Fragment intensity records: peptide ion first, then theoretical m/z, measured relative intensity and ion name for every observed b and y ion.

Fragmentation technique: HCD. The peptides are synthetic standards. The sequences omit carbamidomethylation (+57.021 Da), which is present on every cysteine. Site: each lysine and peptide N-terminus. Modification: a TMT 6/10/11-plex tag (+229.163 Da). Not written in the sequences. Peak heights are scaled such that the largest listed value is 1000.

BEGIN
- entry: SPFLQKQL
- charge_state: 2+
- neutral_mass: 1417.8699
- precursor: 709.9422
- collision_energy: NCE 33
      m/z intensity assignment
-----------------------------
 1102.682       680        y7
 1005.629        60        y6
  858.561       120        y5
  802.466       130        b5
  745.477       220        y4
  674.407       170        b4
  644.395       500      b7++
  617.418       240        y3
  580.366       370      b6++
  561.323       100        b3
  551.845       230      y7++
  414.255        20        b2
  317.202      1000        b1
END

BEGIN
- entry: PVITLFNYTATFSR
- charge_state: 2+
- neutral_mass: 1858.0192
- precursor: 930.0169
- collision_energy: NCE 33
      m/z intensity assignment
-----------------------------
 1433.742       400       y12
 1320.658       600       y11
 1219.611       200       y10
 1106.526       400        y9
 1014.619       200        b7
  959.458       200        y8
  900.576       200        b6
  753.507       400        b5
  640.423       400        b4
  539.375       800        b3
  426.291      1000        b2
  175.119       400        y1
END

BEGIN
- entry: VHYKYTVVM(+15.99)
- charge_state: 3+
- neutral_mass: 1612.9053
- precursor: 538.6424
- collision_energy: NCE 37
      m/z intensity assignment
-----------------------------
  724.937        77      b8++
  675.403       439      b7++
  629.361        55        b3
  625.869      1000      b6++
  575.345       428      b5++
  493.813       428      b4++
  466.298       385        b2
  364.190        22        y3
  329.239       187        b1
  315.184        66      b3++
  265.122       231        y2
  233.652        88      b2++
  166.053       549        y1
END

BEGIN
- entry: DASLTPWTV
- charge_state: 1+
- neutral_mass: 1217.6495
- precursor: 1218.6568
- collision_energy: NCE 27
      m/z intensity assignment
-----------------------------
 1101.578       110        b8
 1000.530       140        b7
  717.398      1000        b5
  616.350       220        b4
  603.314        30        y5
  503.266        80        b3
  502.266        70        y4
  416.234        50        b2
  345.197        40        b1
END

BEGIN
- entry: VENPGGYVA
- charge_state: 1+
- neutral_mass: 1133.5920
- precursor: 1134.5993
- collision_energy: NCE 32
      m/z intensity assignment
-----------------------------
 1045.552       200        b8
  946.483       380        b7
  783.420       250        b6
  726.398       150        b5
  677.325        20        y7
  669.377       100        b4
  572.324      1000        b3
  563.282       250        y6
  458.281       630        b2
  329.239       340        b1
  189.123        10        y2
END

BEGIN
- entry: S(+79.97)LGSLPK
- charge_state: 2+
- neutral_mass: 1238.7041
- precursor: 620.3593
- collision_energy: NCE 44
      m/z intensity assignment
-----------------------------
  843.550        30        y6
  730.466        60        y5
  673.445        30        y4
  586.413        70        y3
  567.274        20        b3
  473.328      1000        y2
  397.169        80        b1
  376.276       160        y1
END

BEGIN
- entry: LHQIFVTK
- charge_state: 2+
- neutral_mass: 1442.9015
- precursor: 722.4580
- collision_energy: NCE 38
      m/z intensity assignment
-----------------------------
 1101.662       380        y7
  967.593       230        b6
  964.603       400        y6
  868.524       340        b5
  836.544       570        y5
  723.460      1000        y4
  721.456       540        b4
  608.372       880        b3
  576.392       500        y3
  551.335       240      y7++
  480.313       790        b2
  477.323       750        y2
  376.276       820        y1
  343.254       900        b1
END

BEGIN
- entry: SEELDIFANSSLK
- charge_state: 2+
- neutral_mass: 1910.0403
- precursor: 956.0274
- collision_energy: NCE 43
      m/z intensity assignment
-----------------------------
 1248.631        20        b9
 1223.683        10        y9
 1134.588        30        b8
 1108.656        30        y8
 1063.551        70        b7
  995.572        50        y7
  916.482       180        b6
  848.504        70        y6
  803.398      1000        b5
  777.467        70        y5
  688.371       110        b4
  663.424       100        y4
  576.392       100        y3
  575.287       410        b3
  489.360       120        y2
  446.245       300        b2
  376.276       370        y1
  317.202       190        b1
END

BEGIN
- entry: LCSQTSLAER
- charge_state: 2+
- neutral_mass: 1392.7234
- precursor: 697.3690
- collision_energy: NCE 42
      m/z intensity assignment
-----------------------------
 1090.576        20        b8
 1051.484        90        y9
 1019.539        30        b7
  906.455       120        b6
  891.453        60        y8
  819.423        80        b5
  804.421        30        y7
  718.376       120        b4
  676.362        50        y6
  590.317       100        b3
  575.315        60        y5
  503.285       170        b2
  488.283        50        y4
  375.199        80        y3
  343.254       290        b1
  304.162        70        y2
  175.119      1000        y1
END

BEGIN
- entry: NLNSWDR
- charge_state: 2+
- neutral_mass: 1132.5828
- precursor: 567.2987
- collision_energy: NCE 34
      m/z intensity assignment
-----------------------------
  959.478       630        b6
  844.451       100        b5
  790.384       110        y6
  677.300        80        y5
  658.372       350        b4
  571.340       270        b3
  563.257        60        y4
  476.225        40        y3
  457.297       140        b2
  344.213       200        b1
  290.146        30        y2
  175.119      1000        y1
END

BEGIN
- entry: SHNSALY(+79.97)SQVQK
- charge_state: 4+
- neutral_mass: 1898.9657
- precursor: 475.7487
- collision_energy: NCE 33
      m/z intensity assignment
-----------------------------
  839.457        40        b6
  726.373        30        b5
  698.827        30     b10++
  649.292       310      b9++
  603.403       110        y3
  585.263       450      b8++
  541.747       750      b7++
  504.334      1000        y2
  454.261        40        b2
  420.232       410      b6++
  376.276       910        y1
  363.690       100      b5++
  328.172        20      b4++
  302.205        40      y3++
  252.671        60      y2++
END

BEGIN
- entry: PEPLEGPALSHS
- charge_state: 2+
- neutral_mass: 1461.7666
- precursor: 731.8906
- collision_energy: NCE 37
      m/z intensity assignment
-----------------------------
 1220.672        43       b10
 1133.640        85        b9
 1020.556       223        b8
  852.466       372        b6
  795.445       404        b5
  679.369        43     b11++
  668.336        53        y7
  666.402       255        b4
  611.315        64        y6
  553.318        74        b3
  456.266       787        b2
  443.225        74        y4
  330.141       479        y3
  243.109      1000        y2
END